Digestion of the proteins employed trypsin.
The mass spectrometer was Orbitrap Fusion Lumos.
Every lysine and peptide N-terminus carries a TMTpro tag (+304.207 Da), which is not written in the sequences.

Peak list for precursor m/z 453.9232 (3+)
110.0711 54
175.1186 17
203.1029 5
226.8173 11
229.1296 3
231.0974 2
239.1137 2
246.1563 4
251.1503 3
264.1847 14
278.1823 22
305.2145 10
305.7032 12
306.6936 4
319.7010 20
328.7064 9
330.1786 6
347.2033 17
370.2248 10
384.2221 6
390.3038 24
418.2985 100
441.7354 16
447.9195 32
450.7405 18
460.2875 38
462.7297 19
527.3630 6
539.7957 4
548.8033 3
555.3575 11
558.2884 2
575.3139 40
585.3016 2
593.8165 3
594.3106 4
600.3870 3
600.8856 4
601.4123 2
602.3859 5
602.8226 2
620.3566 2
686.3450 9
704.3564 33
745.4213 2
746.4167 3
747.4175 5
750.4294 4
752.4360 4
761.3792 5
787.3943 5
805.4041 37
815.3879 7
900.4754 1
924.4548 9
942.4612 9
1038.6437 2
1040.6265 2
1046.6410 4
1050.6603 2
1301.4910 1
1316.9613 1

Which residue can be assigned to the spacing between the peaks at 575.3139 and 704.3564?
Peak-to-peak difference 129.0425; matches glutamate (E), residue mass 129.0426.

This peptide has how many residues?
Peptide length = 9 residues.

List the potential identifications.
LHTEDITAR 0.99

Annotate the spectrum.
175.1186 (y1) | 246.1563 (y2) | 347.2033 (y3) | 460.2875 (y4) | 575.3139 (y5) | 704.3564 (y6) | 805.4041 (y7) | 942.4612 (y8) | 418.2985 (b1) | 555.3575 (b2) | 278.1823 (b2^2) | 328.7064 (b3^2) | 900.4754 (b5) | 450.7405 (b5^2) | 229.1296 (y2-NH3) | 330.1786 (y3-NH3) | 558.2884 (y5-NH3) | 686.3450 (y6-H2O) | 787.3943 (y7-H2O) | 924.4548 (y8-H2O) | 462.7297 (y8-H2O^2) | 319.7010 (b3-H2O^2) | 384.2221 (b4-H2O^2) | 441.7354 (b5-H2O^2) | 548.8033 (b7-H2O^2) | 390.3038 (a1) | 527.3630 (a2) | 447.9195 (parent-H2O^3) | 203.1029 (TE-CO internal) | 231.0974 (TE internal) | 239.1137 (HT internal) | 110.0711 (immonium H) | 305.2145 (whole tag)

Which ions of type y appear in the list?
y1, y2, y3, y4, y5, y6, y7 and y8.